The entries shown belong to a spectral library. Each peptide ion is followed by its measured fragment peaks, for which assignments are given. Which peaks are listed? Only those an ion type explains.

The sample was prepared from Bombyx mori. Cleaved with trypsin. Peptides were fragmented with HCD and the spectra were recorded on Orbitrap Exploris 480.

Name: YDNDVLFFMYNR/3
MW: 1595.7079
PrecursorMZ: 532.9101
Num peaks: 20
158.09 8 y1-17
175.12 49 y1
230.08 17 int(DN)
233.17 8 int(LF-28)
261.16 20 int(LF)
267.15 17 int(FF-28)
272.13 16 y2-17
289.16 22 y2
295.14 10 int(FF)
329.15 14 int(NDV)
345.11 25 int(DND)
435.20 11 y3-17
444.17 14 int(DNDV)
452.23 89 y3
508.17 47 b4
579.24 15 a5
583.27 100 y4
607.23 10 b5
730.34 94 y5
877.40 38 y6
Confidence in the match: very strong

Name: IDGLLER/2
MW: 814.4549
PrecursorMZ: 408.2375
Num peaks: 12
86.10 100 L/I immonium
158.09 2 y1-17
175.12 17 y1
201.12 11 a2
229.12 6 b2
286.14 5 b3
287.14 3 y2-17
304.16 2 y2
400.22 2 y3-17
417.25 7 y3
587.35 32 y5
702.38 33 y6
Confidence in the match: strong

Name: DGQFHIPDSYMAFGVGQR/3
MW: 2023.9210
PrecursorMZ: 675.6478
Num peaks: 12
158.09 17 y1-17
175.12 100 y1
360.20 31 y3
516.29 85 y5
585.24 31 b5
663.36 83 y6
698.33 77 b6
734.40 81 y7
865.43 27 y8
979.43 17 b9-18
997.45 19 b9
1160.52 21 b10
Confidence in the match: very strong